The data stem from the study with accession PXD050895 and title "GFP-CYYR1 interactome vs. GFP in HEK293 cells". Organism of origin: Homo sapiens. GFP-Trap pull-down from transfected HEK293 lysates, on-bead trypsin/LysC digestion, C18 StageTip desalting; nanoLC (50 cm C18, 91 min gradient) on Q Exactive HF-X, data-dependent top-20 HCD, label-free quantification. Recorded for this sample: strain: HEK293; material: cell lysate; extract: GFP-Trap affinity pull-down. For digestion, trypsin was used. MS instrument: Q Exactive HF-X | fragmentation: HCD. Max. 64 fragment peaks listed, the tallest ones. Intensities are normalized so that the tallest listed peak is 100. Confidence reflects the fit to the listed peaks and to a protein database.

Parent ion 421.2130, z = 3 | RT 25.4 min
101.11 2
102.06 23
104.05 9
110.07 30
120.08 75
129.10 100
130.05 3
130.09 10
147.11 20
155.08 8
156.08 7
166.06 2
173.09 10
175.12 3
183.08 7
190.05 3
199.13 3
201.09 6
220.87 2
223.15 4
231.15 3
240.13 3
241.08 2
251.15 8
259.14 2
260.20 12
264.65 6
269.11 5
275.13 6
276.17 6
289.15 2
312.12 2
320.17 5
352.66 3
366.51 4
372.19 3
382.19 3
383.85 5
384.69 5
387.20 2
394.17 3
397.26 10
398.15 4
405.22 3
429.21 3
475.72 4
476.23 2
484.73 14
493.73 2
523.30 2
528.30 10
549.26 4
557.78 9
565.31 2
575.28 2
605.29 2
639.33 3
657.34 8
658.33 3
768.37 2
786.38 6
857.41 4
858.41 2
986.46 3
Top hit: FKEAEEMHIK (0.99)
Molecular formula: C56H88N14O17S; Protein's organism: Homo sapiens
Peak labels:
101.11: K immonium
102.06: E immonium
104.05: M immonium
110.07: H immonium
120.08: F immonium
129.10: y1-18
130.09: y1-17
147.11: y1
173.09: int(EA-28)
183.08: int(EA-18)
199.13: y3(2+)
201.09: int(EA)
223.15: int(HI-28)
251.15: int(HI)
259.14: b2-17
260.20: y2
264.65: y4(2+)
269.11: int(MH)
276.17: b2
320.17: y5-18(2+)
372.19: y9(3+)
382.19: int(MHI)
384.69: y6-18(2+)
387.20: b3-18
397.26: y3
398.15: int(EMH)
405.22: b3
429.21: y7(2+)
484.73: y8-18(2+)
493.73: y8(2+)
528.30: y4
557.78: y9(2+)
605.29: b5
639.33: y5-18
657.34: y5
768.37: y6-18
786.38: y6
857.41: y7
986.46: y8